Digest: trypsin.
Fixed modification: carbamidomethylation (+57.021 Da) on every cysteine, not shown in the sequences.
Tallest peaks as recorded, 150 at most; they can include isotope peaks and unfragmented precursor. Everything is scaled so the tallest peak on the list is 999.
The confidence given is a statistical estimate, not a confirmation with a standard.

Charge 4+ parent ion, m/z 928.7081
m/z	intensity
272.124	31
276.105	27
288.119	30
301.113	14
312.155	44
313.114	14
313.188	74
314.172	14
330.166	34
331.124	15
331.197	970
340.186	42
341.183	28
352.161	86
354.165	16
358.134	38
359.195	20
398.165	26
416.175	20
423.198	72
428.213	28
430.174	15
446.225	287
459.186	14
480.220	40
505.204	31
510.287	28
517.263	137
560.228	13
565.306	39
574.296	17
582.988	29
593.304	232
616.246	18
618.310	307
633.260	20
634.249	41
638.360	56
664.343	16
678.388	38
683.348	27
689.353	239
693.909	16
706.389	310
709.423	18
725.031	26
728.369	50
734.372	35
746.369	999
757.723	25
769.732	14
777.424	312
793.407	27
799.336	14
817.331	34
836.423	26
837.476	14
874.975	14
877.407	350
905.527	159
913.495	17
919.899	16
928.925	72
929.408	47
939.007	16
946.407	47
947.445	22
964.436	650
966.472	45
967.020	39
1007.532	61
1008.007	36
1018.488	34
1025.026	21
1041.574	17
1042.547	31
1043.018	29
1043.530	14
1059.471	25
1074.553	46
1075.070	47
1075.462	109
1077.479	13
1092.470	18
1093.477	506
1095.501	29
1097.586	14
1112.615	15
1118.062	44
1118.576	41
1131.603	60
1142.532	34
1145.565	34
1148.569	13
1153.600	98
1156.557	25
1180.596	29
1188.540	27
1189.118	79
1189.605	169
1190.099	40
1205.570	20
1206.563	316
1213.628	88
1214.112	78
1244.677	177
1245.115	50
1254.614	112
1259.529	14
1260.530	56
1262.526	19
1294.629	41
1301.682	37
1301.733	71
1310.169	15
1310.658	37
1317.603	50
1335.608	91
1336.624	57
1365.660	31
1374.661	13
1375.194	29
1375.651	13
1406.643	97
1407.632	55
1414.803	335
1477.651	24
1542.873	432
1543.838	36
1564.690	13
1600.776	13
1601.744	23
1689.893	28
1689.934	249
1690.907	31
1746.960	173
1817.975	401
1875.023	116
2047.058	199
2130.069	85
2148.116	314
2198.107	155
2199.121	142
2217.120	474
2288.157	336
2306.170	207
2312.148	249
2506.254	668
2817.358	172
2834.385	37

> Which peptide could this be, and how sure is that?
{"VHDAGLIAKPEIGIQFGAGGDTSAAELESMGATADPSK": "99%"}

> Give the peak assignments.
272.124 int. AAE, 288.119 int. TAD, 301.113 int. AGGD, 312.155 int. LES-H2O, 313.188 y3-H2O, 314.172 y3-NH3, 330.166 int. LES, 331.124 int. GGDT, 331.197 y3, 340.186 int. PEI, 352.161 b3, 423.198 b4, 428.213 y4-H2O, 446.225 y4, 480.220 b5, 517.263 y5, 565.306 a6, 582.988 b17+++, 593.304 b6, 618.310 y6, 678.388 a7, 689.353 y7, 706.389 b7, 728.369 y8-H2O, 746.369 y8, 777.424 b8, 877.407 y9, 905.527 b9, 964.436 y10, 1074.553 b22++, 1075.462 y11-H2O, 1093.477 y11, 1118.062 b23++, 1131.603 b11, 1153.600 b24++, 1180.596 b25-NH3++, 1188.540 y12-H2O, 1189.118 b25++, 1206.563 y12, 1245.115 b26-NH3++, 1301.733 b13, 1310.169 b27++, 1317.603 y13-H2O, 1335.608 y13, 1406.643 y14, 1414.803 b14, 1542.873 b15, 1564.690 y16, 1689.934 b16, 1746.960 b17, 1817.975 b18, 1875.023 b19, 2047.058 b21, 2130.069 b22-H2O, 2148.116 b22, 2217.120 b23-H2O, 2288.157 b24-H2O, 2306.170 b24, 2506.254 b26

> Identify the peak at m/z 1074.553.
The peak at m/z 1074.553 is the ion b22++, which here means the first 22 residues (VHDAGLIAKPEIGIQFGAGGDT), charge 2+.

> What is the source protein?
Sulfonate biosynthesis enzyme (SMACR_09202, A0A8S9A5W9), residues 190 to 227.